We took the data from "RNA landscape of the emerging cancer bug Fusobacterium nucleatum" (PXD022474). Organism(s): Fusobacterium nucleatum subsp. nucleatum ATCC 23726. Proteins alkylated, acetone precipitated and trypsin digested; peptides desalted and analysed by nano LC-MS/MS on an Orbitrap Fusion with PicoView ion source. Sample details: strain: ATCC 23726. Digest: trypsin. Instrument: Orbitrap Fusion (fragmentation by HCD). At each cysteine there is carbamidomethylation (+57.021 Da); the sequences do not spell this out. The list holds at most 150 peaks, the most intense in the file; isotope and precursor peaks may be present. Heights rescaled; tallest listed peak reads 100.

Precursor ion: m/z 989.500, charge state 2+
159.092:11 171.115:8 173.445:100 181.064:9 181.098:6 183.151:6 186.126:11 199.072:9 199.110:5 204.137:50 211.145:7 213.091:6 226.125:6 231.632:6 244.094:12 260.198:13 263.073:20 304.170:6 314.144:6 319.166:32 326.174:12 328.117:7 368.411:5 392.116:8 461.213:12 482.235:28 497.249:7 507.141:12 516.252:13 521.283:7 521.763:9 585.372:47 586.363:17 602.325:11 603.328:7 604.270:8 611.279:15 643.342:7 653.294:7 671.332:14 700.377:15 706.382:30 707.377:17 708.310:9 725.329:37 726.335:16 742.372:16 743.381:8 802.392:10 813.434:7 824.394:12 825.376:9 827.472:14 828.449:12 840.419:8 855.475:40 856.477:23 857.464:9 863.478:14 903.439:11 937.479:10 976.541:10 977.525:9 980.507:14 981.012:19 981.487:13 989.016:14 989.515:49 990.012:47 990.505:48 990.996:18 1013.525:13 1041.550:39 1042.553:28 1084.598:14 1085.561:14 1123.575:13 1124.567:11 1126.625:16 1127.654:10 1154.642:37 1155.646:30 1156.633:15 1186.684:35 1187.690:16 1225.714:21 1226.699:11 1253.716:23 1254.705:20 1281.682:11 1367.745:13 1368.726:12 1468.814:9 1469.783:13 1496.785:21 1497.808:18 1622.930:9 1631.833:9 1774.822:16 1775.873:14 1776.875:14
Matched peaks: 204.137 = y2 +GK, 319.166 = y3 +D, 482.235 = y4 +Y, 611.279 = y5 +E, 725.329 = y6 +N, 824.394 = y7 +V, 937.479 = y8 +L, 1123.575 = y9 +W, 671.332 = b5, 742.372 = b6 +A, 855.475 = b7 +I, 1041.550 = b8 +W, 521.283 = b8^2, 1154.642 = b9 +L, 1253.716 = b10 +V, 1367.745 = b11 +N, 1496.785 = b12 +E, 186.126 = y2-H2O, 903.439 = y15-NH3^2, 827.472 = a7, 1225.714 = a10, 980.507 = precursor-H2O^2, 989.515 = precursor^2, 516.252 = TREE internal, 159.092 = immonium W, 726.335 = y6 13C, 743.381 = b6 13C, 856.477 = b7 13C, 981.012 = precursor-H2O^2 13C, 990.012 = precursor^2 13C, 990.505 = precursor^2 13C2, 1042.553 = b8 13C, 1155.646 = b9 13C
Peptide call: (+42.01)-LTREEAIWLVNEYDGK
Confidence: moderate, 75%
Could also be: something else, very low, 25%
Precursor neutral mass: 1976.985 Da